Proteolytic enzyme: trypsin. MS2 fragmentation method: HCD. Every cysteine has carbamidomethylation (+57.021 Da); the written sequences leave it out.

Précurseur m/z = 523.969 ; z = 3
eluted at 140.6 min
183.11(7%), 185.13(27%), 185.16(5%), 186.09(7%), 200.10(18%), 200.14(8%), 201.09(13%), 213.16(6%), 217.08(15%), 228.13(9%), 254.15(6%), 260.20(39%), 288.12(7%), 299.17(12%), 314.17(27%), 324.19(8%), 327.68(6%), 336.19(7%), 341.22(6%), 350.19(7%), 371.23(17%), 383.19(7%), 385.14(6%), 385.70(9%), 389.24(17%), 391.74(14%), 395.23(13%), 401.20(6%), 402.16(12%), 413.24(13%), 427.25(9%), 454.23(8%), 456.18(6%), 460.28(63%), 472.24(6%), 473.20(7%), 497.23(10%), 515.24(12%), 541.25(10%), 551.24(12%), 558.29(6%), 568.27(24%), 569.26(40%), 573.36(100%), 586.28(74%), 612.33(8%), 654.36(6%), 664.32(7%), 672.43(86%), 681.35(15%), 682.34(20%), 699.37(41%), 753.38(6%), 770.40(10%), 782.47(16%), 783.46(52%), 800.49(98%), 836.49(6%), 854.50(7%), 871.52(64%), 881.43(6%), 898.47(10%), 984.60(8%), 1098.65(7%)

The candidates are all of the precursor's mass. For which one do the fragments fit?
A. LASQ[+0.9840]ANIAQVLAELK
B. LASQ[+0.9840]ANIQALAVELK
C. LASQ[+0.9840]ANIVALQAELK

It's A: LASQ[+0.9840]ANIAQVLAELK. Count the b and y ions that match: 16 for A, 12 for B and 11 for C.

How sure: 99%
Peak identities:
ion	m/z
y5	573.36
y7	800.49
y6	672.43
b6	586.28
y8	871.52
y4	460.28
y7-NH3	783.46
b7	699.37
b6-NH3	569.26
y2	260.20
LAE internal	314.17
b2	185.13
b6-H2O	568.27
b7-NH3	682.34
AQ internal	200.10
y3	389.24
y3-H2O	371.23
y7-H2O	782.47
b7-H2O	681.35
SQ[+0.9840] internal	217.08
y7-H2O++	391.74
VLAE internal	413.24
Q[+0.9840]A internal	201.09
ANI internal	299.17
SQ[+0.9840]AN internal	402.16
b8	770.40
b9	898.47
NI internal	228.13
LAEL internal	427.25
NI-CO internal	200.14
y9	984.60
b5-H2O	454.23
ASQ[+0.9840] internal	288.12
b4-H2O	383.19
y10	1098.65
AN internal	186.09
y8-NH3	854.50
b4	401.20
b5	472.24
a6	558.29
QVL internal	341.22
b9-NH3	881.43
b3-H2O	254.15
VL internal	213.16
b8-NH3	753.38
VL-CO internal	185.16